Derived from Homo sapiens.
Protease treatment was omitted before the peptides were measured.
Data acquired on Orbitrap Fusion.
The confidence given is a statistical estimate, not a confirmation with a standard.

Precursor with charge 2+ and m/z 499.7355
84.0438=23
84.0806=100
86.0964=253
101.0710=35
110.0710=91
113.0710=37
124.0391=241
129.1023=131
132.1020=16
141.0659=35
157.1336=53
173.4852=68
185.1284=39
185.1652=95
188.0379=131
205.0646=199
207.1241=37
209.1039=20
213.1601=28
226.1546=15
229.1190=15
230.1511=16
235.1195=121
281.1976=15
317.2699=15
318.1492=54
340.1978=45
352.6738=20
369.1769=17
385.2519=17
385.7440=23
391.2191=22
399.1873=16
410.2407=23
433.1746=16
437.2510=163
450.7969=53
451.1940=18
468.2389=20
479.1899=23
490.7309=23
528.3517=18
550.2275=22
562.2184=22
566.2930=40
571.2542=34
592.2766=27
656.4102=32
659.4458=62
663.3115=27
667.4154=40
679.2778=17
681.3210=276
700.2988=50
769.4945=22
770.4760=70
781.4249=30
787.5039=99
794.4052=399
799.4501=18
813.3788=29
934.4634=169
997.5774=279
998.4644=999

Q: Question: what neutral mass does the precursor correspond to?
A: 997.456 Da, from (m/z − 1.00728) × 2.

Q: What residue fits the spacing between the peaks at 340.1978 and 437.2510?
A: The gap equals 97.0532 and corresponds to proline (P), which has a residue mass of 97.0528.

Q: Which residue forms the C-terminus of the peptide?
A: L/I, leucine or isoleucine.

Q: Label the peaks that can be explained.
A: 84.0438 [E-H2O immonium], 86.0964 [L/I immonium], 110.0710 [H immonium], 132.1020 [y1], 141.0659 [b2-CH4SO], 185.1284 [y2-H2O], 205.0646 [b2], 318.1492 [b3], 340.1978 [y3], 369.1769 [b4-CH4SO], 433.1746 [b4], 437.2510 [y4], 479.1899 [int(DEPH)], 490.7309 [p-H2O++], 562.2184 [b5], 566.2930 [y5], 663.3115 [y6-H2O], 681.3210 [y6], 794.4052 [y7], 998.4644 [p]

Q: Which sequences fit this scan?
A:
1. GM[+15.9949]IDEPHAI | very high

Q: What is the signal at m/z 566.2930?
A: m/z: 566.2930 | Ion: y5 | Description: the last 5 residues (EPHAI), charge 1+

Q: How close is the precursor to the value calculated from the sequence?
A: +2.6 ppm, based on a calculated m/z of 499.7342.

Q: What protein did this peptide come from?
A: Prolow-density lipoprotein receptor-related protein 1 (LRP1, Q07954), residues 3998 to 4006.